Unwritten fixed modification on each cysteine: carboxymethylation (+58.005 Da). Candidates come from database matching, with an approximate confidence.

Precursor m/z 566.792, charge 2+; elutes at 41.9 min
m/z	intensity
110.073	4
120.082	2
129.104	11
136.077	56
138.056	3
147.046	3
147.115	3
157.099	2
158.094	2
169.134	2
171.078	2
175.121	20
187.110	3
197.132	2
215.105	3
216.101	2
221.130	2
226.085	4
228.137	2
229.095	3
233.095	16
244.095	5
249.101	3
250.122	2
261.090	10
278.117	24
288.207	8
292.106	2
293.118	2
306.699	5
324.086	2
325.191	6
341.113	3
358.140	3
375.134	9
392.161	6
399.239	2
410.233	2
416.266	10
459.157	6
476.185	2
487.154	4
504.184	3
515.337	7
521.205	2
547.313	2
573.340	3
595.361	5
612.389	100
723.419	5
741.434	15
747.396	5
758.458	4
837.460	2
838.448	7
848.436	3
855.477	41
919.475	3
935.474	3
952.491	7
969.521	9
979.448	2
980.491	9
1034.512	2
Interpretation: YNNEPVQIR
Confidence: almost certain, 99%
Intensity explained: 76%
Cleavages seen: 8 of 8
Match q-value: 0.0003
Precursor neutral mass: 1131.569 Da
Residues the ladder does not order: none
Labelled peaks:
y1 175.121
y2 288.207
y3 416.266
y4 515.337
y5 612.389
y5(2+) 306.699
y6 741.434
y7 855.477
y8 969.521
b2 278.117
b3 392.161
b4 521.205
y1-NH3 158.094
y3-NH3 399.239
y5-NH3 595.361
y6-H2O 723.419
y7-H2O 837.460
y7-NH3 838.448
y8-NH3 952.491
b2-NH3 261.090
b3-NH3 375.134
a2 250.122
int. PV-CO 169.134
int. PV 197.132
int. NE-CO 216.101
int. NE-H2O 226.085
int. VQ 228.137
int. NN 229.095
int. NE 244.095
int. PVQ 325.191
int. NNE 358.140
immonium Y 136.077

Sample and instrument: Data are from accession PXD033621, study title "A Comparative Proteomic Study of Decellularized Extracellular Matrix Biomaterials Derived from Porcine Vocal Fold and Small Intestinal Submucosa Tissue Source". The origin of the sample is Sus scrofa. The sample: material: small intestinal submucosa; treatment: decellularized (commercial). Digested with trypsin. What were the spectra measured on? Orbitrap Fusion.